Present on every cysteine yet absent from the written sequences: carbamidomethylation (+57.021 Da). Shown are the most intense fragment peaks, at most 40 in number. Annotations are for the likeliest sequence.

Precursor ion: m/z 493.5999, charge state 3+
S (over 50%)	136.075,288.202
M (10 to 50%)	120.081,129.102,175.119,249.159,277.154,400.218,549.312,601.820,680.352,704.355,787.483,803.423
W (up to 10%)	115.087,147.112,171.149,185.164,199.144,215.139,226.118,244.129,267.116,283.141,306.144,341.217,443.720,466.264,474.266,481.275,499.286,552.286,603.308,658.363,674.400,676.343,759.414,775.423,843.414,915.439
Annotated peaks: y1+ +R at 175.119 | y2+ +I at 288.202 | y4+ +AD at 474.266 | y5+ +E at 603.308 | y6+ +T at 704.355 | y7+ +V at 803.423 | y8++ +K at 466.264 | y10++ +GD at 552.286 | y11++ +V at 601.820 | y12++ +L at 658.363 | b2+ +YL at 277.154 | a2+ at 249.159 | int DK at 244.129 | int VGDK at 400.218 | Y immonium at 136.075
Best candidate: YLVGDKVTEADIR (prob. 0.99)
Precursor mass error: +0.1 ppm
Share of listed intensity explained: 60%
Bonds covered: 10 of 12
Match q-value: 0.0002
Protein match: Uncharacterized protein LOC116295164 (LOC116295164, A0A6P8I1K6)
Observed mass: 1477.778 Da
Order taken from the database: G4-D5, A10-D11
Probably co-isolated: AAYMFVQR [z=2] - b3+ at 306.144 | y4+ at 549.312 | y5+ at 680.352 | y6+ at 843.414

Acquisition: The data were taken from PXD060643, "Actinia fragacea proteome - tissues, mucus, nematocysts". The sample is from Actinia fragacea. The protease used was trypsin. Instrument: Q Exactive HF.